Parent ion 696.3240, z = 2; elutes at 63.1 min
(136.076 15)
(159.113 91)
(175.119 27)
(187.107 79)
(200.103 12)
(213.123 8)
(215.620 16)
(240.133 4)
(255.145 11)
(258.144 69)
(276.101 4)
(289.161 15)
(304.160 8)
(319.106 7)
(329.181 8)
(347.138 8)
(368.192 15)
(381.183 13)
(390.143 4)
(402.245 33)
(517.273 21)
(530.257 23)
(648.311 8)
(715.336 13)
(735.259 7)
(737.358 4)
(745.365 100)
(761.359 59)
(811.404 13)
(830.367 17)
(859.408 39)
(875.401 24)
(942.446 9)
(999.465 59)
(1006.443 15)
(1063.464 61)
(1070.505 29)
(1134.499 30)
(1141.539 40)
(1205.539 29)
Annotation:
175.119 y1+ +R
289.161 y2+ +N
402.245 y3+ +L
517.273 y4+ +D
648.311 y5+ +M
745.365 y6+ +P
859.408 y7+ +N
1006.443 y8+ +M[+15.9949]
1063.464 y9+ +G
1134.499 y10+ +A
1205.539 y11+ +A
187.107 b2+ +SV
258.144 b3+ +A
329.181 b4+ +A
942.446 y8-CH4SO+
999.465 y9-CH4SO+
1070.505 y10-CH4SO+
1141.539 y11-CH4SO+
240.133 b3-H2O+
368.192 b5-H2O+
159.113 a2+
200.103 internal-AAG
276.101 internal-AGM[+15.9949]
319.106 internal-GM[+15.9949]N
347.138 internal-AAGM[+15.9949]
390.143 internal-AGM[+15.9949]N
Likeliest peptide: SVAAGM[+15.9949]NPMDLNR
Confidence in the match: 0.75
Next best: SVAAGMNPM[+15.9949]DLNR - 0.25
Localization is not certain.

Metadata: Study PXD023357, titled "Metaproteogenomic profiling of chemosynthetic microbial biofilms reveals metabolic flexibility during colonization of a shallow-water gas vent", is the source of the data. Sample conditions: organism: microbial mat metagenome (Epsilon- and Gammaproteobacteria); material: filamentous microbial biofilm; setting: shallow-water marine gas vent, about 3 m depth; extract: total protein, Laemmli buffer and urea, in-gel trypsin digest; method: label-free nanoLC-MS/MS, C18, Q Exactive HF, data-dependent acquisition. The protease here was trypsin.